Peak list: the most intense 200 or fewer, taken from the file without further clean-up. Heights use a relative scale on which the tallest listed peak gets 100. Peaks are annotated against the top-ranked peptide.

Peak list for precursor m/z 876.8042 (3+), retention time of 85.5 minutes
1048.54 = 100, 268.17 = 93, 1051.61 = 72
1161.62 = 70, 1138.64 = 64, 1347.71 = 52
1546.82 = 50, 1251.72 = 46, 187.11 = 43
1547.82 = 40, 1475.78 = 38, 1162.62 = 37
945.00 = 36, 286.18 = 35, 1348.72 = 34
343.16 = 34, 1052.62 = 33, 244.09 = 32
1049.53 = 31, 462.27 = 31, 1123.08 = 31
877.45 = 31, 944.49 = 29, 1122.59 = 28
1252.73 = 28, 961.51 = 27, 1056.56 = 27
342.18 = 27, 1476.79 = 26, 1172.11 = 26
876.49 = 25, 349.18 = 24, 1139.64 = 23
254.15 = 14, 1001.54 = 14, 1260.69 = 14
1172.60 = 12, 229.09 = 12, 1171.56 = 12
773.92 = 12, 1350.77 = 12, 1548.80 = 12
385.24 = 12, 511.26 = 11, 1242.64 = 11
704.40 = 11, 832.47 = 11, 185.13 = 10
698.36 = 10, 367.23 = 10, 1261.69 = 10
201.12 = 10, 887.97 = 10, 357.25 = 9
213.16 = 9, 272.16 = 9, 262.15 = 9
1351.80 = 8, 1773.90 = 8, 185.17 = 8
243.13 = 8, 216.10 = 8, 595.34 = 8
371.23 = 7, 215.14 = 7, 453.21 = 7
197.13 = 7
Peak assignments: 262.15 [y2], 349.18 [y3], 462.27 [y4], 704.40 [y6], 832.47 [y7], 961.51 [y8], 1048.54 [y9], 1161.62 [y10], 1260.69 [y11], 1347.71 [y12], 1475.78 [y13], 1546.82 [y14], 773.92 [y14 2+], 944.49 [y17 2+], 1122.59 [y20 2+], 1172.11 [y21 2+], 187.11 [b2], 286.18 [b3], 385.24 [b4], 1056.56 [y19-NH3 2+], 268.17 [b3-H2O], 367.23 [b4-H2O], 357.25 [a4], 185.13 [int LA], 185.17 [int VI-CO], 201.12 [int IS], 213.16 [int VI], 216.10 [int QS], 229.09 [int NN], 244.09 [int DQ], 342.18 [int INN], 343.16 [int VDQ], 945.00 [y17 2+ M+1], 1123.08 [y20 2+ M+1], 1162.62 [y10 M+1], 1172.60 [y21 2+ M+1], 1261.69 [y11 M+1], 1348.72 [y12 M+1], 1476.79 [y13 M+1], 1547.82 [y14 M+1]
First choice: VSVVDQINNLAQSVISEQNKLSSR (99%)
Elemental formula: C110H190N34O40 | Monoisotopic mass: 2627.3879 Da | Matched intensity: 68% | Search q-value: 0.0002 | Species: Dreissena polymorpha

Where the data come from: Origin (species): Dreissena polymorpha. Digested with trypsin. MS instrument: Q Exactive HF.